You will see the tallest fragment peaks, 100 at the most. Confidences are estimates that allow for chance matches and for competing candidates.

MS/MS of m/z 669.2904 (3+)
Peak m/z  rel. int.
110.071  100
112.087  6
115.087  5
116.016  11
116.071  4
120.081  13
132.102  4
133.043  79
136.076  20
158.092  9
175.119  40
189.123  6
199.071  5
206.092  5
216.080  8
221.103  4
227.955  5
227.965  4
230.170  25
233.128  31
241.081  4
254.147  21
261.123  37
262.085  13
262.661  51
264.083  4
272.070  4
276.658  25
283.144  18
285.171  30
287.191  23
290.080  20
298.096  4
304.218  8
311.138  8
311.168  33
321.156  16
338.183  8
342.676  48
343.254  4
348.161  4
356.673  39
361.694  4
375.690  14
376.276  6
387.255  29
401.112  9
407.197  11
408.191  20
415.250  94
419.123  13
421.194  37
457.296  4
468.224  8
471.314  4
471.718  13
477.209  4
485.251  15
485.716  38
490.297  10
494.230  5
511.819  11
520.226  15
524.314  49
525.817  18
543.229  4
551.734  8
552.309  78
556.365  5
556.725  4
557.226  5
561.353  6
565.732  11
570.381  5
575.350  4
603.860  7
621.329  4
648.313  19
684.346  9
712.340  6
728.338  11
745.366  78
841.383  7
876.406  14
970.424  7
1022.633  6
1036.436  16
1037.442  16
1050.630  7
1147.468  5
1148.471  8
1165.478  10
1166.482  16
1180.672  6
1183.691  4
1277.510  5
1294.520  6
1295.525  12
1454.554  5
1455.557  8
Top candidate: [+229.1629]-GQHC[+57.0215]EEC[+57.0215]MPYFYR [0.99]
PTMs: a TMT 6/10/11-plex tag on the N-terminus, carbamidomethylation on C4 and carbamidomethylation on C7; Calculated monoisotopic mass: 2004.8484 Da; Mass error: +0.5 ppm; Share of listed intensity explained: 71%; Protein match: Laminin subunit beta-1 (LanB1, P11046); Position in protein: 391-403; Organism: Drosophila melanogaster; Observed mass: 2004.849 Da
Fragment assignments: y1 +R = 175.119, y2 +Y = 338.183, y3 +F = 485.251, y4 +Y = 648.313, y5 +P = 745.366, y6 +M = 876.406, y7 +C[+57.0215] = 1036.436, y8 +E = 1165.478, y9 +E = 1294.520, y10 +C[+57.0215] = 1454.554, b1 +[+229.1629]-G = 287.191, b2 +Q = 415.250, b3 +H = 552.309, b3^2+ = 276.658, b4 +C[+57.0215] = 712.340, b4^2+ = 356.673, b5 +E = 841.383, b5^2+ = 421.194, b6 +E = 970.424, b6^2+ = 485.716, b7^2+ +C[+57.0215] = 565.732, y1-NH3 = 158.092, y2-NH3 = 321.156, y3-NH3 = 468.224, y5-NH3 = 728.338, y8-H2O = 1147.468, b4-NH3^2+ = 348.161, b7-H2O^2+ = 556.725, a2 = 387.255, a3 = 524.314, a4 = 684.346, PY-CO internal = 233.128, PY internal = 261.123, C[+57.0215]E-CO internal = 262.085, C[+57.0215]E-H2O internal = 272.070, YF-CO internal = 283.144, C[+57.0215]E internal = 290.080, HC[+57.0215] internal = 298.096, YF internal = 311.138, C[+57.0215]EE-H2O internal = 401.112, PYF internal = 408.191, C[+57.0215]EE internal = 419.123, imm(H) = 110.071, imm(R-NH3) = 112.087, imm(F) = 120.081, imm(C(cam)) = 133.043, imm(Y) = 136.076, tag ion = 230.170, b7-H2O^2+ 13C = 557.226, y7 13C = 1037.442, y10 13C = 1455.557

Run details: Organism: Drosophila melanogaster. Sample conditions: material: embryos; time: 18-24 h after egg laying; extract: anti-HA immunoprecipitation; mixed conditions: BRWD3-HA IP and Oregon-R control IP, 3 replicates each. The digesting enzyme was trypsin. Instrument = Orbitrap Fusion; fragmentation = HCD.